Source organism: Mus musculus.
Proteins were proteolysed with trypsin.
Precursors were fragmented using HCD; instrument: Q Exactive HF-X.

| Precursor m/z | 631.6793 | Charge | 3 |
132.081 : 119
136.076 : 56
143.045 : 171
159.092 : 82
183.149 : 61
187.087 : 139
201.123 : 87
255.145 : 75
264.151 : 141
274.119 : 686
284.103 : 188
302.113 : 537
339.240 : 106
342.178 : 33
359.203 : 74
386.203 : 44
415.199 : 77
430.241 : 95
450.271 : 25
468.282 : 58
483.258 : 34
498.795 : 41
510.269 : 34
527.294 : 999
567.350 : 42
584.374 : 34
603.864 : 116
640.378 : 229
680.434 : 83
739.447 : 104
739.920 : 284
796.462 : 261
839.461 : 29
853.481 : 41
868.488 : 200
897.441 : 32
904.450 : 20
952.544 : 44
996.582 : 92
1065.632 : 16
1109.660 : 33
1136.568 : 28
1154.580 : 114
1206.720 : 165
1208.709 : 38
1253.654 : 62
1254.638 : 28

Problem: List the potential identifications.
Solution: DWLSGQPLKEVLPASPR (near certain)

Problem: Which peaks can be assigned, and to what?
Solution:
mz,ion
159.09,W immonium
201.12,int(LS)
255.15,y2-NH3
264.15,y5(2+)
274.12,a2
284.10,b2-H2O
302.11,b2
339.24,int(PLK)
342.18,y3-NH3
359.20,y3
386.20,int(LSGQ)
415.20,b3
430.24,y4
468.28,int(PLKE)
498.80,y9(2+)
510.27,y5-NH3
527.29,y5
567.35,int(PLKEV)
603.86,y11(2+)
640.38,y6
680.43,int(PLKEVL)
739.45,y7
739.92,y14(2+)
796.46,y15(2+)
868.49,y8
897.44,b8
996.58,y9
1109.66,y10
1136.57,b10-H2O
1154.58,b10
1206.72,y11
1253.65,b11